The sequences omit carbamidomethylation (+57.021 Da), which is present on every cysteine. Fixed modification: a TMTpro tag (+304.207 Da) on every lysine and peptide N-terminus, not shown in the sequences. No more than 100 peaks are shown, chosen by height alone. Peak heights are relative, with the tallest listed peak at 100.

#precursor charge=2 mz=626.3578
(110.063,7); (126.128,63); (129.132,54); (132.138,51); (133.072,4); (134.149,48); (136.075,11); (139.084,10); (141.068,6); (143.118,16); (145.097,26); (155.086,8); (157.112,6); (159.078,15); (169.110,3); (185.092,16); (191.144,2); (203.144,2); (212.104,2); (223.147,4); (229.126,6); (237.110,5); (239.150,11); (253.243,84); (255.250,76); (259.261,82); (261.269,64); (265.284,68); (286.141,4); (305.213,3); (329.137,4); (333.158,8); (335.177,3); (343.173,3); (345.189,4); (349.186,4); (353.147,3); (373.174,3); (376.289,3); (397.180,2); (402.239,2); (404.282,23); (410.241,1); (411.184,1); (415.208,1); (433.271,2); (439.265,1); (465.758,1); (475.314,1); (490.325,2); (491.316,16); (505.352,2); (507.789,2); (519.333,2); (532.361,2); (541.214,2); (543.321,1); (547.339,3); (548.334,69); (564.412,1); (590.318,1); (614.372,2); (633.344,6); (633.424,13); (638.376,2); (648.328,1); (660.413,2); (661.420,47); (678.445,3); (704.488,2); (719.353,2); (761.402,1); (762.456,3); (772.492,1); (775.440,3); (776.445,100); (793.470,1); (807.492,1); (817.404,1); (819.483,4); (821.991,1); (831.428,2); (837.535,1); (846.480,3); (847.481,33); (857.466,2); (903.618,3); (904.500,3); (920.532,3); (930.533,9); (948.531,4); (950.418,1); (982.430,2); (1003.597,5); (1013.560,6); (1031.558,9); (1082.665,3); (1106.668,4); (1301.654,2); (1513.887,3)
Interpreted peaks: y8 (761.402), b1 (404.282), b2 (491.316), b3 (548.334), b4 (661.420), b5 (776.445), b6 (847.481), b7 (948.531), b8-H2O (1031.558), a1 (376.289), a4 (633.424), a6 (819.483), a7 (920.532), internal GID (286.141), internal SGID (373.174), whole tag (305.213), reporter (126.128), reporter (129.132), reporter (132.138), reporter (134.149)
Proposed peptide: VSGIDATTAL (confidence 99%)
Chemical formula: C48[13C]7H95N11[15N]2O19
Precursor error: -2.6 ppm
Bond coverage: 7 of 9
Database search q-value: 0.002
Precursor neutral mass: 1250.701 Da
Specificity: one end was not made by the enzyme
Residues the ladder does not order: T8-L10

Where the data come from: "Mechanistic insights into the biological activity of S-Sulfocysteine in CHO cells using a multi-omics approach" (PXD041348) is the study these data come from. The biological material was derived from Cricetulus griseus. Digestion of the proteins employed trypsin. Instrument = timsTOF Pro.